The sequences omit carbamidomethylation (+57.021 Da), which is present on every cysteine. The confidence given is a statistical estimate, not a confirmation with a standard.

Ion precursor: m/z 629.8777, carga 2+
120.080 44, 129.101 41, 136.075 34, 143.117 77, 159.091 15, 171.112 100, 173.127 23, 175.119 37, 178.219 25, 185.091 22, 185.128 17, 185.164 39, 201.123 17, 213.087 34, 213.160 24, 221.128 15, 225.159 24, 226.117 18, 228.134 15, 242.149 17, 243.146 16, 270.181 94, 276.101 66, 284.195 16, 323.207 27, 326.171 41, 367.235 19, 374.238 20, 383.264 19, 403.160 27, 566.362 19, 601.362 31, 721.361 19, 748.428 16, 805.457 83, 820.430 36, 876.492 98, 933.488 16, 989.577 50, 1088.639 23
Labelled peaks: 374.238 (y3 +NKL) | 601.362 (y6 +GGL) | 748.428 (y7 +F) | 805.457 (y8 +G) | 876.492 (y9 +A) | 989.577 (y10 +L) | 1088.639 (y11 +V) | 171.112 (b2 +AV) | 270.181 (b3 +V) | 383.264 (b4 +L) | 143.117 (a2) | 185.128 (int LA) | 185.164 (int VL-CO) | 213.160 (int VL) | 228.134 (int LN) | 242.149 (int LAG) | 243.146 (int NK) | 284.195 (int VLA) | 120.080 (imm. F)
Candidate peptides: {"AVVLAGFGGLNKL": "very strong"}
Molecular formula: C59H99N15O15
Share of listed intensity explained: 58%
Bond coverage: 7 of 12
From protein: Synaptic vesicle membrane protein VAT-1 homolog-like (VAT1L, Q9HCJ6)
Location: 44-56
Precursor neutral mass: 1257.741 Da
Cleavage: one end was not made by the enzyme
Stretches of unproven order: A1-V2, G8-L10, N11-L13

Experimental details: Species sampled: Homo sapiens. The sample: material: retinal pigment epithelium, organelle-enriched fraction; clinical group: early AMD (Minnesota Grading System stage 2). Cleavage enzyme: trypsin. MS instrument: Orbitrap Fusion Lumos.